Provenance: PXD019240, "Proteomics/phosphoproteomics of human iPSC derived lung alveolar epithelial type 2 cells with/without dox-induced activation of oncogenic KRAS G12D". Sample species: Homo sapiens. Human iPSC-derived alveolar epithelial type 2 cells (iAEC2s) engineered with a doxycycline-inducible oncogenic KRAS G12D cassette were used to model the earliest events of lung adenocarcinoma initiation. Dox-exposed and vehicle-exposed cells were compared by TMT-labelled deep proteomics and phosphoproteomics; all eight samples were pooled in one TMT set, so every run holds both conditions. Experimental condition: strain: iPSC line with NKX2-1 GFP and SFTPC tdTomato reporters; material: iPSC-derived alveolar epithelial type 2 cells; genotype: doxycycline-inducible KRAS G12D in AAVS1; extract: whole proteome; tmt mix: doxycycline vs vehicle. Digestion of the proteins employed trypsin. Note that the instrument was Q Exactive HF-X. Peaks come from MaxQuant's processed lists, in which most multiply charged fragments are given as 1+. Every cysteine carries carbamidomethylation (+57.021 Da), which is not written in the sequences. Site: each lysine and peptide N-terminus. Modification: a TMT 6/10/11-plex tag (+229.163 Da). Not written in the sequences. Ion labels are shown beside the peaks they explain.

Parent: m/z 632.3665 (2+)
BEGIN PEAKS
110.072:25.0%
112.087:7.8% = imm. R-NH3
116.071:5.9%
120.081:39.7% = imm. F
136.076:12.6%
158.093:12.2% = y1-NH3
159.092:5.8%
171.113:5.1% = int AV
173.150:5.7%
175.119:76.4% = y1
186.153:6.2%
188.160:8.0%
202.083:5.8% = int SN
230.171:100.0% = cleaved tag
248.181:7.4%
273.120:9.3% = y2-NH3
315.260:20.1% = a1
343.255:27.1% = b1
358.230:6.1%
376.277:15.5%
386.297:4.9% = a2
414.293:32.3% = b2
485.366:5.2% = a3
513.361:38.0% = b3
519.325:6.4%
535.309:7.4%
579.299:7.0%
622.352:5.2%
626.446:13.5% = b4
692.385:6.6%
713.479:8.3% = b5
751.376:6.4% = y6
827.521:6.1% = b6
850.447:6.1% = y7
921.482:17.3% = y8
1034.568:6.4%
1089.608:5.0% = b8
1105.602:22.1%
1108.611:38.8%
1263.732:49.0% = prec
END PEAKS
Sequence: LAVISNFDR
Chance of being right: 99%
Mods: only the fixed ones
Formula: C54[13C]4H95N14[15N]O16
Calculated monoisotopic mass: 1262.7186 Da
Mass error: -0.1 ppm
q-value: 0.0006
Source protein: Haloacid dehalogenase-like hydrolase domain-containing protein 3 (HDHD3, Q9BSH5)
Location: 131-139
Organism: Homo sapiens
Order not shown by the fragments: F7-D8